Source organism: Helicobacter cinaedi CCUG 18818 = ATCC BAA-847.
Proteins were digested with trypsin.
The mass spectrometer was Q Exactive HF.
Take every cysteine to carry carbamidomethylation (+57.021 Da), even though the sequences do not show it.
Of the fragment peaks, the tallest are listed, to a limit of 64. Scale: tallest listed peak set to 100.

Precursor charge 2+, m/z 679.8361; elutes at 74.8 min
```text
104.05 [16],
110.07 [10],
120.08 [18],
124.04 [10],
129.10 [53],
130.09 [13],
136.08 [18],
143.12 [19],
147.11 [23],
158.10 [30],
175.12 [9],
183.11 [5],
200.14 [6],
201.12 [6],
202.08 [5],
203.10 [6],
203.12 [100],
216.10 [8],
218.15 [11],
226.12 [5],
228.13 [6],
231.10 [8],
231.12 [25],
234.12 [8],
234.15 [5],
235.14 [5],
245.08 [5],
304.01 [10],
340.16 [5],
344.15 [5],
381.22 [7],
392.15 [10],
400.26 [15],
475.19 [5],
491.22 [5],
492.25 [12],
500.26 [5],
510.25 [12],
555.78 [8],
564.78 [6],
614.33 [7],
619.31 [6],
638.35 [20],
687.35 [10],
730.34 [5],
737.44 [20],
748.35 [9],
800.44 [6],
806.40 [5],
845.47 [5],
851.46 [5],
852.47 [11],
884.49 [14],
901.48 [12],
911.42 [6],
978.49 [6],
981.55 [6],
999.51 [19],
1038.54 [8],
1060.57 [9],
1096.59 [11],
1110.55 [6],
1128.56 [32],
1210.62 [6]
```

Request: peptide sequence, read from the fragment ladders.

The 2+ precursor ion, m/z 679.8361, has neutral mass 1357.658 Da.

y series, read from the C-terminus, beginning at water plus a proton (19.018):
y1 147.11: +128.09 = K
y2 218.15: +71.04 = A
y3 381.22: +163.07 = Y
y4 510.25: +129.03 = E
y5 638.35: +128.10 = K
y7 884.49: +246.14 = possibly F + V (order not shown)
y8 999.51: +115.02 = D
y9 1128.56: +129.05 = E
Step from the final y ion to the whole peptide (MH+): 230.10 = possibly E + T, or M + V (order not shown)

b ladder, starting at 1.007 for a proton, read from the N-terminus:
b2 231.12: +230.11 = possibly M + V (order not shown)
b4 475.19: +244.07 = possibly D + E, or M(+15.99) + P (order not shown)

So far the sequence reads {230.11}ED{246.14}KEYAK, with masses in place of the unread parts.

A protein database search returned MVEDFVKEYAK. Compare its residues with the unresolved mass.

The gap of 230.11 is MV, calculated 230.109.
The gap of 246.14 is FV, calculated 246.137.
Its calculated mass is 1357.659 Da, and the precursor gives 1357.658.

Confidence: 0.99
Peak assignments: 104.05 immonium M | 120.08 immonium F | 129.10 y1-H2O+ | 130.09 y1-NH3+ | 136.08 immonium Y | 147.11 y1+ | 200.14 y2-H2O+ | 201.12 y2-NH3+ | 203.12 a2+ | 218.15 y2+ | 231.12 b2+ | 245.08 internal ED | 344.15 internal VED | 381.22 y3+ | 392.15 internal EDF | 475.19 b4+ | 491.22 internal VEDF | 492.25 y4-H2O+ | 500.26 y8++ | 510.25 y4+ | 555.78 y9-H2O++ | 564.78 y9++ | 638.35 y5+ | 884.49 y7+ | 999.51 y8+ | 1110.55 y9-H2O+ | 1128.56 y9+